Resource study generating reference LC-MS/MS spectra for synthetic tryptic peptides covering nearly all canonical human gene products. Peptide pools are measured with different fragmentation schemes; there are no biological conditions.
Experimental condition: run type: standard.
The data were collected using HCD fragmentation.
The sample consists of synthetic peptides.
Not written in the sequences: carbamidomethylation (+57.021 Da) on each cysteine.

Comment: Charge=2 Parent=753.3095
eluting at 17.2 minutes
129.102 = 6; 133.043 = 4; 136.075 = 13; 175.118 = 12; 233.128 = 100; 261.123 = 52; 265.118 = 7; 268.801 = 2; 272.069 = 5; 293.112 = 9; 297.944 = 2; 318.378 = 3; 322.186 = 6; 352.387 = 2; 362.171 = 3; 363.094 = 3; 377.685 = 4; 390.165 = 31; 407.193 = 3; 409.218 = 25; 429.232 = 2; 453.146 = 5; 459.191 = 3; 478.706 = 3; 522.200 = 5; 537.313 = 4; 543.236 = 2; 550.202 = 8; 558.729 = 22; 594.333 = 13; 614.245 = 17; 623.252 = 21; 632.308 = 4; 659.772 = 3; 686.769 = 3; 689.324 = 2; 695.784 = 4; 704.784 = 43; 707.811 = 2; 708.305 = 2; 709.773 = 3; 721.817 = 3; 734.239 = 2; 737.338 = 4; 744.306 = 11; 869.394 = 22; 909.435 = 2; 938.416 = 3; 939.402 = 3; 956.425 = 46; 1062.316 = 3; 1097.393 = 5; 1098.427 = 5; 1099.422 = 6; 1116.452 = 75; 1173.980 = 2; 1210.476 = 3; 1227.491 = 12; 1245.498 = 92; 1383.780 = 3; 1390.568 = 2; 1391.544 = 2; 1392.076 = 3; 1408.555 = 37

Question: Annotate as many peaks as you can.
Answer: y1 +R = 175.118 | y2 +F = 322.186 | y3 +S = 409.218 | y4 +K = 537.313 | y5 +G = 594.333 | y6++ +C = 377.685 | y7 +D = 869.394 | y8 +S = 956.425 | y9 +C = 1116.452 | y9++ = 558.729 | y10 +E = 1245.498 | y10++ = 623.252 | y11 +Y = 1408.555 | y11++ = 704.784 | b2 +PY = 261.123 | b3 +E = 390.165 | b4 +C = 550.202 | b9 = 1097.393 | y6-NH3 = 737.338 | y8-H2O = 938.416 | y8-NH3 = 939.402 | y9-NH3 = 1099.422 | y10-H2O = 1227.491 | y10-H2O++ = 614.245 | y11-NH3 = 1391.544 | y11-H2O++ = 695.784 | b6-H2O = 734.239 | a2 = 233.128 | a3 = 362.171 | a4 = 522.200 | p-H2O++ = 744.306 | int. YE-CO = 265.118 | int. YE = 293.112 | int. CSD = 363.094 | int. YEC = 453.146 | imm(C(cam)) = 133.043 | imm(Y) = 136.075

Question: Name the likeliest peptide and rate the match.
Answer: PYECSDCGKSFR - almost certain

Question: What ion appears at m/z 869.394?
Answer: The peak at m/z 869.394 is y7: the last 7 residues (DCGKSFR), charge 1+.

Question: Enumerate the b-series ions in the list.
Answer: b2, b3, b4 and b9.